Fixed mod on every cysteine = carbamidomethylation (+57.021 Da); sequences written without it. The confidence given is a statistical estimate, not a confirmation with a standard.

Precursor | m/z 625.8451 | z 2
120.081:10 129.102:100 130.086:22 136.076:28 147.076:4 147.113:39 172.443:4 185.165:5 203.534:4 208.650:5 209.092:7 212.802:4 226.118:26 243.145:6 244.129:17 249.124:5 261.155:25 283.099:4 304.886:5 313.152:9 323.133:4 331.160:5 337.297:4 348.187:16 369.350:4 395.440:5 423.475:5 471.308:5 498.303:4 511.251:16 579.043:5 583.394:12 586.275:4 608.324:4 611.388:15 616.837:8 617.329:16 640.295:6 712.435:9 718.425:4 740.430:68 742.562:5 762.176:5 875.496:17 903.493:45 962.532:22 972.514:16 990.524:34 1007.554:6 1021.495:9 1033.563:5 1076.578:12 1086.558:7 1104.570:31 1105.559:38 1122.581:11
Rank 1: VLREIEYSNK
Estimated probability: 90%
Molecular formula: C55H91N15O18 | Theoretical neutral mass: 1249.6667 Da | Bond coverage: 6 of 9 | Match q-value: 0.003 | Source protein: Calsyntenin-1 (LOC113495942, A0A7E5VQW4) | Residues: 717-726 | Taxon: Trichoplusia ni
Ions assigned:
147.113 → y1
261.155 → y2
348.187 → y3
511.251 → y4
640.295 → y5
498.303 → b4
611.388 → b5
740.430 → b6
903.493 → b7
990.524 → b8
1104.570 → b9
129.102 → y1-H2O
130.086 → y1-NH3
243.145 → y2-H2O
244.129 → y2-NH3
331.160 → y3-NH3
1021.495 → y8-NH3
972.514 → b8-H2O
1086.558 → b9-H2O
185.165 → a2
583.394 → a5
712.435 → a6
875.496 → a7
962.532 → a8
1076.578 → a9
616.837 → precursor-H2O^2+
617.329 → precursor-NH3^2+
136.076 → imm(Y)

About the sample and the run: Organism: Trichoplusia ni. Sample conditions: strain: High Five cells; material: purified recombinant human UBR4/KCMF1/CALM1 complex with copurified insect proteins; extract: HisTrap affinity and size-exclusion purification. The proteins were cleaved with trypsin. Which instrument and fragmentation? Orbitrap Exploris 480 and HCD.